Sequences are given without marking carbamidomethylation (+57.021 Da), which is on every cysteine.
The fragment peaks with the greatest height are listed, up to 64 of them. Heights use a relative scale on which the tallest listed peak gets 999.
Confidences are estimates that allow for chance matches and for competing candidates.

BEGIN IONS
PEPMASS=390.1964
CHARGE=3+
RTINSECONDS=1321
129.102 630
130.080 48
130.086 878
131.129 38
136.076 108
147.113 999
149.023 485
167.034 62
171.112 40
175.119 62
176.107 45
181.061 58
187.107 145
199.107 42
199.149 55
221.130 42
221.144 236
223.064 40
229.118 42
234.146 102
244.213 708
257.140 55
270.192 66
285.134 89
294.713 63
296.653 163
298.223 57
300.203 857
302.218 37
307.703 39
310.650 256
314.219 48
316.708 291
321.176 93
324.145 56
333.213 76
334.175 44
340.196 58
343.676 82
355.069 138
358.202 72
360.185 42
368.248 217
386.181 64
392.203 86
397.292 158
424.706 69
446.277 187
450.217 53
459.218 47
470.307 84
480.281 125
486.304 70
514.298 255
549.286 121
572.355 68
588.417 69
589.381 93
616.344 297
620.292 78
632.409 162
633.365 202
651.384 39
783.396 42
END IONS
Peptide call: HFTPHVESSK 0.99
Elemental formula: C52H77N15O16; Precursor error: +0.1 ppm; Matched intensity: 37%; Bond coverage: 8 of 9; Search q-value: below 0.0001; Source protein: Uncharacterized protein (EHI_025310, C4M318); Residues: 44-53; Protein's organism: Entamoeba histolytica; Measured neutral mass: 1167.567 Da; Order not fixed by the main ion series: H1-F2
Fragment annotation:
129.102 y1-H2O
130.086 y1-NH3
147.113 y1
234.146 y2
257.140 a2
285.134 b2
310.650 b5^2
321.176 y3
343.676 y6^2
360.185 b6^2
386.181 b3
392.203 y7^2
424.706 b7^2
450.217 y4
459.218 b8-H2O^2
549.286 y5
620.292 b5
783.396 y7

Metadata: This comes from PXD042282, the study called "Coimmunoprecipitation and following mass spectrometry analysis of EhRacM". Organism(s): Entamoeba histolytica HM-1:IMSS. Sample conditions: strain: HM-1:IMSS; material: trophozoites; genotype: empty vector (pEhEx-HA mock); treatment: DSP crosslinking; medium: BIS medium; extract: anti-HA co-immunoprecipitation eluate. The protease here was trypsin. Source instrument: Orbitrap Fusion Lumos.